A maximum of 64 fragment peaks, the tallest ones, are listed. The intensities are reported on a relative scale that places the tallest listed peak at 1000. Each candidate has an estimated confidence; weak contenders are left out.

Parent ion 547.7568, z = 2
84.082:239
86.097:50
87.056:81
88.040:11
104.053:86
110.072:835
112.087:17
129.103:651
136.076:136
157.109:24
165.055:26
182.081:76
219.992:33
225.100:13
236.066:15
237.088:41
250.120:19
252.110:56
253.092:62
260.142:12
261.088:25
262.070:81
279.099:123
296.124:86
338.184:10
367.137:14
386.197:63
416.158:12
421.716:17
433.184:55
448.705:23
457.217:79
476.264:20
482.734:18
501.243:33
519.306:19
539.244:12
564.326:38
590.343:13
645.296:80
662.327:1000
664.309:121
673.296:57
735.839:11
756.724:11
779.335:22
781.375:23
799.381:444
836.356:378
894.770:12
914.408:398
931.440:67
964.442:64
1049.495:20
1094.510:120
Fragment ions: 182.081 (y1+) | 296.124 (y2+) | 433.184 (y3+) | 476.264 (b4+) | 662.327 (b6+) | 799.381 (b7+) | 457.217 (b8++) | 279.099 (y2-NH3+) | 416.158 (y3-NH3+) | 645.296 (b6-NH3+) | 781.375 (b7-H2O+) | 448.705 (b8-NH3++) | 539.244 (prec-NH3++) | 1094.510 (prec+) | 225.100 (internal-DH-CO) | 252.110 (internal-HN) | 253.092 (internal-DH) | 367.137 (internal-DHN) | 87.056 (Imm-N) | 88.040 (Imm-D) | 110.072 (Imm-H) | 112.087 (Imm-R-NH3) | 136.076 (Imm-Y)
First choice: RTFAADHNY
Est. probability: 98%
Modifications: none
Chemical formula: C48H67N15O15
Precursor mass error: +4.5 ppm
Intensity explained: 56%
Backbone bonds with an ion: 4 of 8
Protein match: Erbin (ERBIN, Q96RT1)
Residues: 325-333
Organism: Homo sapiens
Precursor neutral mass: 1093.499 Da

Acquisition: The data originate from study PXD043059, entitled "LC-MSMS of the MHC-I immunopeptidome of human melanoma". Derived from Homo sapiens. The sample: extract: MHC class I immunoprecipitated peptides. These are peptides measured without any protease digest. The measurements were made on orbitrap.